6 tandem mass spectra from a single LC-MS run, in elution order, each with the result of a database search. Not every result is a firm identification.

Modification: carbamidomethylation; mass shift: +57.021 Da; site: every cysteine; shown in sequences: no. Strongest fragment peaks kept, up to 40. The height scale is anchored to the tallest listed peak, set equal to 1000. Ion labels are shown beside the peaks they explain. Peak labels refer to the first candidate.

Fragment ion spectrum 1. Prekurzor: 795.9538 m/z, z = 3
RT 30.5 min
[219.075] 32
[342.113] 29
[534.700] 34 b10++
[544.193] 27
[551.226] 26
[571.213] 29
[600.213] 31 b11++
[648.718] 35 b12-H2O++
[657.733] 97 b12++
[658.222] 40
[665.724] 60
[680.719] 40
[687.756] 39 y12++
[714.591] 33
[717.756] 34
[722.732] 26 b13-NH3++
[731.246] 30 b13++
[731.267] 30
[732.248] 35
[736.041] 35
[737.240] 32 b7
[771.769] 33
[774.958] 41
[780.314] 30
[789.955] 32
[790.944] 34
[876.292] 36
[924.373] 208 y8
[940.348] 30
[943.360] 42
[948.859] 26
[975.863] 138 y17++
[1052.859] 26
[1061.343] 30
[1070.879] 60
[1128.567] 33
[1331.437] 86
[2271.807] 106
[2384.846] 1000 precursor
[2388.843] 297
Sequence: DMGMGNMHHGMDM(+15.99)PGMDMSMR selected as M+1
Probability: 0.75
Also possible: DMGMGNMHHGM(+15.99)DMPGMDMSMR selected as M+1 (0.15)
The site of the modification is ambiguous.
Precursor neutral mass: 2384.840 Da (M+1 peak)

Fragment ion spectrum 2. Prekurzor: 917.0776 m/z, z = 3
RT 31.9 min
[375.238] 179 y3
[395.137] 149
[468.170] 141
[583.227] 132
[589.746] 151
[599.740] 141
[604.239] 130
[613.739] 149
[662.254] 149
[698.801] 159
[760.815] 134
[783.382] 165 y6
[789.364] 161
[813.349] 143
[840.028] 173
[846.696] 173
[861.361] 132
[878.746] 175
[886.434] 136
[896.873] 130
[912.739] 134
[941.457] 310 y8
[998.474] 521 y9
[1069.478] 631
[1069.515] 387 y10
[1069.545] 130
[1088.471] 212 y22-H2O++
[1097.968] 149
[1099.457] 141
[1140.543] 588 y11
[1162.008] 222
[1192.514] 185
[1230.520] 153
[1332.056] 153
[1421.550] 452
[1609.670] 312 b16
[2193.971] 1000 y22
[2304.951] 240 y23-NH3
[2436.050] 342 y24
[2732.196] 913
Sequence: VDVNQGTTDVDSPTAAAAGGTMNYVTR, carrying a calcium ion in place of two protons (+37.947 Da) at an undetermined site
Probability: 0.40
Also possible: other (0.60)
Precursor neutral mass: 2748.211 Da

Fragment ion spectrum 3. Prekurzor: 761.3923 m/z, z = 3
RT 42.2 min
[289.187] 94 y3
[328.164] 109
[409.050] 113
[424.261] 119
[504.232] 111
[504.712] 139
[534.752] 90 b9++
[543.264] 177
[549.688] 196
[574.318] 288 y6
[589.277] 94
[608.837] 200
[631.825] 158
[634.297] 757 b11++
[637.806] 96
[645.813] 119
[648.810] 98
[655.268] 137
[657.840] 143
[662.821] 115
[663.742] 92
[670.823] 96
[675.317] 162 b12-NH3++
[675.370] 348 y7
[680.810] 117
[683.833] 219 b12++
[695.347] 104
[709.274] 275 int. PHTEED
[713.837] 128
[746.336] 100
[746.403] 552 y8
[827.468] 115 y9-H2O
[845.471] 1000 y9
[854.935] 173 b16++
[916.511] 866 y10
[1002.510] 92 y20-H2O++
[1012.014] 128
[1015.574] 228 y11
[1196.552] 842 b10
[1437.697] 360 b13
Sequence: FLPHTEEDVQAVAVATGLDAAK
Probability: 0.90
Intensity explained: 69%
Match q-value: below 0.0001
Precursor neutral mass: 2281.155 Da

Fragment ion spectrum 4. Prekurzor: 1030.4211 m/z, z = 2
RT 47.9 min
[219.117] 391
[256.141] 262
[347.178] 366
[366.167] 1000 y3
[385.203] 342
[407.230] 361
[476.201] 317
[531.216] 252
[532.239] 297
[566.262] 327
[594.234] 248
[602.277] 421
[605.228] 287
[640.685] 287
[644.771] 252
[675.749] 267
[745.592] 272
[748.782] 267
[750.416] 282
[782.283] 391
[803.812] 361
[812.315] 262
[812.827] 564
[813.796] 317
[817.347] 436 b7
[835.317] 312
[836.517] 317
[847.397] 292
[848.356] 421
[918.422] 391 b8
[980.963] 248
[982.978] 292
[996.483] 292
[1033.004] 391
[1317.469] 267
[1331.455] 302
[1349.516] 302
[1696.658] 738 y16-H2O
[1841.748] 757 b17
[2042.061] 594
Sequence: TMIPCDVTDDASMDAAFAE
Probability: 0.60
Also possible: other (0.40)
Precursor neutral mass: 2058.828 Da

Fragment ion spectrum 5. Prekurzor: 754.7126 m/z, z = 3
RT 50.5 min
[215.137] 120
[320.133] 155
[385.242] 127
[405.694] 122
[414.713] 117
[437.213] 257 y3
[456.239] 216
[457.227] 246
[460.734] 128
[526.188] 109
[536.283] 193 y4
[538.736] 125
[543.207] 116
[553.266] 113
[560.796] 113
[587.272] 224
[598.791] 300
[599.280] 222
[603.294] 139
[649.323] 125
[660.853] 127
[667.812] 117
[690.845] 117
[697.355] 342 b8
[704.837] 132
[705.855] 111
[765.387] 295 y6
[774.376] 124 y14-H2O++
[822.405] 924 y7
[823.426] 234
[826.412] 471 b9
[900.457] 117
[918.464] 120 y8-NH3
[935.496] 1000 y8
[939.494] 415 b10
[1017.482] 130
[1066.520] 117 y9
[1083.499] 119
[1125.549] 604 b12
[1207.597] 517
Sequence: VIAGGANNQ(+0.98)LADAMIGQTVFDR
Probability: 0.65
Also possible: VIAGGAN(+0.98)NQLADAMIGQTVFDR (0.10); VIAGGANN(+0.98)QLADAMIGQTVFDR (0.10); other (0.15)
The site of the modification is ambiguous.
Precursor neutral mass: 2261.116 Da

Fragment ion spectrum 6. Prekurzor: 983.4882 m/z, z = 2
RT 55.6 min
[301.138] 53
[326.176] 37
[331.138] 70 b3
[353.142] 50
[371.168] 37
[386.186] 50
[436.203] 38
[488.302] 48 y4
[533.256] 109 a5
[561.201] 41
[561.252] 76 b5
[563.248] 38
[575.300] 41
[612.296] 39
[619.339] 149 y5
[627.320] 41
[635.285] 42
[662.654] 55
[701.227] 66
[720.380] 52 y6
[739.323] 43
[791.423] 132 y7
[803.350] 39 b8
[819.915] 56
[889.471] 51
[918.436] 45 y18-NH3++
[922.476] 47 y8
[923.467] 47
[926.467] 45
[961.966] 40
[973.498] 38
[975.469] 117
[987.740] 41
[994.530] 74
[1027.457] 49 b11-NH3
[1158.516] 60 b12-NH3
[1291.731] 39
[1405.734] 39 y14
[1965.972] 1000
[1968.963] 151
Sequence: IGCMVNGAGLAMATMDIIK
Probability: 0.90
Intensity explained: 28%
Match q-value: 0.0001
Precursor neutral mass: 1964.962 Da

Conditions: The sample under study is from Caulobacter vibrioides NA1000. Sample details: strain: NA1000; medium: PYE. The sample was digested using trypsin. The mass spectrometer used for acquisition was timsTOF Pro.